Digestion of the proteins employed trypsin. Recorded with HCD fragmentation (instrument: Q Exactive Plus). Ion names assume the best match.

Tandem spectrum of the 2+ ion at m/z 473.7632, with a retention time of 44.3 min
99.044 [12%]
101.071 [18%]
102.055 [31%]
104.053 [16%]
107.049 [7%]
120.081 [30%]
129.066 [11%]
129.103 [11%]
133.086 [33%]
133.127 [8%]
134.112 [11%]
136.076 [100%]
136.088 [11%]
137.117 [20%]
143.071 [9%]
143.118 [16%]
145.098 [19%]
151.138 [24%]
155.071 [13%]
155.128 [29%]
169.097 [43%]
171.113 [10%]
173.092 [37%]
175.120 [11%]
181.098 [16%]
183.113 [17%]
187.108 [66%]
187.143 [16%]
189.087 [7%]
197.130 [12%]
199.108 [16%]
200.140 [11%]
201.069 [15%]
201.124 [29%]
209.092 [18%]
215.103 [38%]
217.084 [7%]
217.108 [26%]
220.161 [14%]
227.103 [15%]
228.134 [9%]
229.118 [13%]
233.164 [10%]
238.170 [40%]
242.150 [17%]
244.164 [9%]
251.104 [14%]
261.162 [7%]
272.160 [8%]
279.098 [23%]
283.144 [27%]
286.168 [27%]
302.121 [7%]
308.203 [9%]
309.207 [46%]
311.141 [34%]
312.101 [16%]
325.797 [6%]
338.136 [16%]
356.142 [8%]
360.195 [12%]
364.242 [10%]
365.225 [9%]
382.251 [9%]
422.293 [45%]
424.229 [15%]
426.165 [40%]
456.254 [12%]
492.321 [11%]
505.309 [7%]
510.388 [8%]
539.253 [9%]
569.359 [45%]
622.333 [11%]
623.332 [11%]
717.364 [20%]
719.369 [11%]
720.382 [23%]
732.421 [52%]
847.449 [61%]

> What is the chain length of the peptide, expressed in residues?
8 residues in total.

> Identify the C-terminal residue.
K = lysine.

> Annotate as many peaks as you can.
y1 at 151.138, y2 at 238.170, y3 at 309.207, y4 at 422.293, y5 at 569.359, y6 at 732.421, y7 at 847.449, y7²⁺ at 424.229, b2 at 215.103, y1-H2O at 133.127, y1-NH3 at 134.112, y2-H2O at 220.161, a2 at 187.108, IAS internal at 272.160, DYF internal at 426.165, DYFI internal at 539.253, Imm-F at 120.081, Imm-Y at 136.076

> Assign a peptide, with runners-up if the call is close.
VDYFIASK[Label:2H(4)]
Reliability: very high

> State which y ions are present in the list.
y1, y2, y3, y4, y5, y6 and y7.

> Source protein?
Translocation protein SEC62 (SEC62, Q99442), residues 44 to 51.